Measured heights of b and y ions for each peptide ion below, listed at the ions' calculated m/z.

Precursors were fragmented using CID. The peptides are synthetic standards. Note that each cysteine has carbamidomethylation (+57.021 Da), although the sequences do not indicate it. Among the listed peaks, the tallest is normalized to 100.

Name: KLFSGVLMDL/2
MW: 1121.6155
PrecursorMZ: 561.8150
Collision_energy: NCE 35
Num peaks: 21
242.1863 4 b2
247.1288 65 y2
267.1577 1 b5++
316.6920 1 b6++
373.2340 2 b7++
378.1693 28 y3
389.2547 19 b3
438.7542 6 b8++
476.2867 8 b4
491.2534 54 y4
496.2677 66 b9++
533.3082 15 b5
590.3218 2 y5
632.3766 79 b6
647.3433 5 y6
734.3753 17 y7
745.4607 63 b7
876.5012 100 b8
881.4437 7 y8
991.5281 44 b9
994.5278 1 y9

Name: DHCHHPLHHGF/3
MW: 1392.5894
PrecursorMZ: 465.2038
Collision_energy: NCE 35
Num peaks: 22
166.0863 10 y1
223.1077 30 y2
249.1164 22 y4++
253.0931 32 b2
344.1245 65 b5++
354.1848 100 y6++
360.1666 27 y3
413.1238 14 b3
449.1928 37 b7++
491.2437 16 y8++
497.2256 2 y4
517.7223 60 b8++
550.1827 24 b4
571.2590 51 y9++
586.2518 59 b9++
614.7625 20 b10++
639.7885 17 y10++
687.2416 42 b5
707.3624 39 y6
844.4213 4 y7
897.3784 1 b7
1034.4374 4 b8

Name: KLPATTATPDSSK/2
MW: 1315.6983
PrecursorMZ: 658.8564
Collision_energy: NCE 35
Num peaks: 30
234.1448 1 y2
242.1863 10 b2
321.1768 7 y3
339.2391 1 b3
342.2080 1 b7++
353.1743 1 y7++
403.6982 1 y8++
410.2762 2 b4
436.2038 1 y4
454.2220 1 y9++
498.7717 1 b10++
511.3239 2 b5
533.2566 9 y5
538.2669 59 y11++
585.8037 4 b12++
594.8090 33 y12++
612.3715 1 b6
634.3043 9 y6
683.4086 3 b7
705.3414 7 y7
784.4564 5 b8
806.3890 10 y8
881.5091 1 b9
907.4367 16 y9
978.4738 6 y10
996.5360 9 b10
1075.5266 100 y11
1083.5681 1 b11
1170.6001 2 b12
1188.6107 9 y12

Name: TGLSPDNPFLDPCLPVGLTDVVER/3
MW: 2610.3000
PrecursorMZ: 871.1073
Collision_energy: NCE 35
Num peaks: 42
272.1605 2 b3
304.1616 6 y2
309.1663 1 y5++
359.1925 7 b4
403.2299 6 y3
416.2322 7 y7++
456.2453 4 b5
494.2771 5 y9++
502.2984 12 y4
542.8035 86 y10++
571.2722 5 b6
599.3455 14 y11++
617.3253 22 y5
679.3608 6 y12++
685.3151 17 b7
718.3730 39 y6
727.8872 77 y13++
782.3679 15 b8
785.4007 60 y14++
831.4570 27 y7
888.4785 56 y8
915.4769 4 y16++
929.4363 7 b9
964.0033 15 y17++
987.5469 14 y9
1021.0248 10 y18++
1042.5204 38 b10
1078.5382 10 y19++
1084.5997 100 y10
1127.0646 10 y20++
1157.5474 51 b11
1170.5807 9 y21++
1197.6837 12 y11
1254.6001 3 b12
1255.6334 3 y23++
1357.7144 3 y12
1414.6307 15 b13
1454.7672 4 y13
1527.7148 37 b14
1569.7941 1 y14
1624.7676 1 b15
1723.8359 1 b16

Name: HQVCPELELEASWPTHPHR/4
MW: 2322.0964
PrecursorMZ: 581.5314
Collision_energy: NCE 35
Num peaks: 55
175.1190 2 y1
182.7680 2 y4+++
183.1002 2 b3++
205.1190 1 y3++
263.1155 5 b4++
266.1248 1 b2
273.6484 1 y4++
310.8279 2 y7+++
312.1779 3 y2
324.1722 1 y5++
339.8386 2 y8+++
363.5177 1 y9+++
365.1932 3 b3
372.6986 15 y6++
376.1632 14 b6++
409.2306 5 y3
432.7053 15 b7++
444.2266 26 y11+++
465.7383 44 y7++
487.2408 6 y12+++
497.2266 48 b8++
509.2543 56 y8++
524.9354 51 y13+++
525.2238 51 b4
544.7728 56 y9++
546.2896 14 y4
553.7686 48 b9++
600.3005 25 y15+++
609.2941 100 y10++
618.2899 20 b10++
622.2766 2 b5
653.6441 20 y16+++
653.8085 20 b11++
665.8362 63 y11++
671.3159 4 b17+++
697.3245 20 b12++
729.3531 5 y18+++
730.3575 43 y12++
744.3900 11 y6
751.3192 43 b6
786.8995 19 y13++
790.3641 6 b13++
838.8905 1 b14++
851.4208 2 y14++
864.4033 10 b7
889.4143 1 b15++
899.9472 5 y15++
930.4693 1 y7
993.4459 18 b8
1006.4702 2 b17++
1017.5013 2 y8
1029.4967 1 y17++
1088.5385 1 y9
1106.5299 1 b9
1235.5725 1 b10

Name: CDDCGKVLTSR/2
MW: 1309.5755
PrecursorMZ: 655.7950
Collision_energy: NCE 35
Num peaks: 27
262.1510 11 y2
276.0649 13 b2
288.1792 1 y5++
352.2267 2 y6++
363.1987 34 y3
380.7374 1 y7++
391.0918 29 b3
418.1573 1 b7++
460.7527 79 y8++
476.2827 84 y4
518.2662 100 y9++
525.2231 1 b9++
551.1224 12 b4
568.7392 1 b10++
575.3511 98 y5
575.7797 98 y10++
608.1439 11 b5
703.4461 18 y6
736.2389 15 b6
760.4676 48 y7
835.3073 25 b7
920.4982 45 y8
948.3914 20 b8
1035.5251 18 y9
1049.4391 7 b9
1136.4711 3 b10
1150.5521 2 y10

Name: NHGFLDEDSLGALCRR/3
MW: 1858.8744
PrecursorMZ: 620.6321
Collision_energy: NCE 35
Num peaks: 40
175.1190 1 y1
246.1290 1 y3++
252.1091 9 b2
285.1452 1 b5++
309.1306 2 b3
331.2201 1 y2
338.1896 1 y5++
366.7003 1 y6++
407.1799 1 b7++
423.2423 1 y7++
456.1990 1 b4
466.7584 21 y8++
491.2507 2 y3
508.2094 1 b9++
524.2719 3 y9++
569.2831 1 b5
588.7932 11 y10++
593.2622 5 b11++
646.3066 6 y11++
675.3719 1 y5
684.3100 2 b6
685.3228 1 b13++
702.8486 7 y12++
732.3934 1 y6
765.3381 1 b14++
776.3828 20 y13++
804.8936 100 y14++
813.3526 2 b7
843.3887 2 b15++
845.4774 1 y7
873.4230 1 y15++
928.3795 2 b8
932.5095 1 y8
1015.4116 1 b9
1047.5364 1 y9
1128.4956 1 b10
1176.5790 1 y10
1185.5171 1 b11
1256.5542 1 b12
1369.6383 1 b13

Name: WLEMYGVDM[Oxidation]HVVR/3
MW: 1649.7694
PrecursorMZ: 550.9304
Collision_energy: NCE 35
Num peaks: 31
175.1190 1 y1
187.1315 1 y3++
274.1874 3 y2
300.1707 11 b2
329.1787 10 y5++
373.2558 3 y3
386.6922 4 y6++
429.2133 5 b3
436.2263 3 y7++
464.7371 7 y8++
510.3147 2 y4
546.2687 2 y9++
560.2537 1 b4
611.7890 18 y10++
639.7678 1 b10++
657.3501 2 y5
676.3103 100 y11++
689.3019 1 b11++
723.3171 1 b5
732.8524 16 y12++
738.8361 1 b12++
772.3770 3 y6
780.3385 1 b6
871.4454 1 y7
879.4069 1 b7
928.4669 1 y8
994.4339 1 b8
1091.5303 3 y9
1141.4692 1 b9
1278.5282 1 b10
1351.6133 1 y11

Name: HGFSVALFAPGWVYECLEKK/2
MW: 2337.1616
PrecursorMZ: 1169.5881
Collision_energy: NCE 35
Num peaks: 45
342.1561 1 b3
404.2504 1 y3
429.1881 1 b4
514.2716 1 b10++
517.3344 1 y4
528.2565 4 b5
542.7823 1 b11++
599.2936 7 b6
656.3237 1 y10++
677.3651 5 y5
685.3562 2 b13++
704.8501 1 y11++
712.3777 14 b7
740.3687 1 y12++
766.8879 1 b14++
806.4077 3 y6
813.9029 3 y13++
831.4092 6 b15++
859.4461 30 b8
870.4449 1 y14++
905.9634 1 y15++
911.4245 1 b16++
930.4832 63 b9
955.4977 1 y16++
967.9666 1 b17++
969.4710 9 y7
1027.5360 2 b10
1068.5394 6 y8
1084.5575 3 b11
1101.0586 6 y19++
1254.6188 4 y9
1270.6367 5 b12
1311.6401 6 y10
1369.7052 11 b13
1408.6930 100 y11
1479.7301 45 y12
1532.7686 4 b14
1626.7985 32 y13
1661.8110 5 b15
1739.8826 14 y14
1810.9197 14 y15
1821.8418 1 b16
1909.9880 2 y16
1934.9258 2 b17
1997.0201 4 y17

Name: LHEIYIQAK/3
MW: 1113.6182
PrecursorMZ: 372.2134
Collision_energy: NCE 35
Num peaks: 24
126.0788 1 b2++
147.1128 1 y1
173.6079 1 y3++
190.6001 1 b3++
218.1499 8 y2
230.1499 24 y4++
247.1421 2 b4++
251.1503 2 b2
311.6816 26 y5++
328.6738 34 b5++
346.2085 68 y3
380.1928 3 b3
385.2158 16 b6++
432.7449 1 y7++
449.2451 6 b7++
459.2926 100 y4
484.7636 1 b8++
493.2769 50 b4
501.2744 4 y8++
622.3559 13 y5
656.3402 47 b5
735.4399 1 y6
769.4243 2 b6
897.4828 1 b7

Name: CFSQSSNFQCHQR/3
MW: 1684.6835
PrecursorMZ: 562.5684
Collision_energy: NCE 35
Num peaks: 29
175.1190 1 y1
220.6219 1 y3++
300.6372 1 y4++
303.1775 3 y2
308.1064 10 b2
364.6665 1 y5++
395.1384 5 b3
438.2007 2 y6++
440.2365 3 y3
495.2221 3 y7++
523.1970 3 b4
538.7382 9 y8++
582.2542 19 y9++
600.2671 3 y4
610.2290 1 b5
646.2834 7 y10++
689.7995 100 y11++
692.2639 1 b11++
697.2610 1 b6
728.3257 2 y5
756.2932 1 b12++
763.3337 8 y12++
811.3040 1 b7
875.3941 1 y6
958.3723 1 b8
989.4370 1 y7
1076.4690 1 y8
1086.4309 1 b9
1163.5011 1 y9

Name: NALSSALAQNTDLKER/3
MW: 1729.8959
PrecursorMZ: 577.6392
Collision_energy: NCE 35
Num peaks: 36
175.1190 1 y1
186.0873 5 b2
273.1739 1 y4++
299.1714 12 b3
304.1616 1 y2
330.6874 1 y5++
381.2112 1 y6++
386.2034 2 b4
432.2565 1 y3
438.2327 2 y7++
473.2354 1 b5
502.2620 3 y8++
537.7805 10 y9++
544.2725 1 b6
545.3406 1 y4
594.3226 10 y10++
629.8411 7 y11++
657.3566 1 b7
660.3675 1 y5
673.3572 18 y12++
716.8732 100 y13++
728.3937 1 b8
761.4152 1 y6
773.4152 99 y14++
778.8994 1 b15++
808.9338 3 y15++
856.4523 1 b9
875.4581 1 y7
970.4952 1 b10
1003.5167 1 y8
1071.5430 1 b11
1074.5538 1 y9
1186.5698 1 b12
1187.6378 1 y10
1258.6750 1 y11
1299.6539 1 b13